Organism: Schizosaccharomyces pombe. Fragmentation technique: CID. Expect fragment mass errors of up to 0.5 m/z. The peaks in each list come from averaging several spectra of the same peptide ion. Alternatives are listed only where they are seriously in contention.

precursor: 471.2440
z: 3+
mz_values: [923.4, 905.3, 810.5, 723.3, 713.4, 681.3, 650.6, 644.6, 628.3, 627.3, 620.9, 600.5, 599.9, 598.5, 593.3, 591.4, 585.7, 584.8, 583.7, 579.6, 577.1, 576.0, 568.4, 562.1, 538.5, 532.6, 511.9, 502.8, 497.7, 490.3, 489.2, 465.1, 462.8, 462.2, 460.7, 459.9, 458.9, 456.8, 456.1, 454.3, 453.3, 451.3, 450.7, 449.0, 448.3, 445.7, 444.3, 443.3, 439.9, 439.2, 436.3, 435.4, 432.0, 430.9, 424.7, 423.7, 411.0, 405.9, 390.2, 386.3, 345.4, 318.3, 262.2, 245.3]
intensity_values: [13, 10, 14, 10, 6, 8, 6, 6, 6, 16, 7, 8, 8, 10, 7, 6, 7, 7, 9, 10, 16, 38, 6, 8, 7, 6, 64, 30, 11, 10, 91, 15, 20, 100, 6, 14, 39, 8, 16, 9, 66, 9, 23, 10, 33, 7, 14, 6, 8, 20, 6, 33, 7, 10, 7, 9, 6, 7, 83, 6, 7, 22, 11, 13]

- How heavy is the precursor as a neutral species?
  With 1.00728 as the proton mass, (m/z − 1.00728) × 3 = 1410.710 Da.

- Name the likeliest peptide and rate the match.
    DIHEIDSLVQSR, confident

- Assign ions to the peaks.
  - y2, 262.2
- y6(2+), 345.4
- y3, 390.2
- b7(2+), 405.9
- b8-H2O(2+), 453.3
- y8(2+), 458.9
- b8(2+), 462.2
- y4, 489.2
- y4 iso1, 490.3
- b9-H2O(2+), 502.8
- b9(2+), 511.9
- b10(2+), 576.0
- b6, 723.3
- b7, 810.5
- b8, 923.4

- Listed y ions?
  y2, y3, y4, y6 and y8.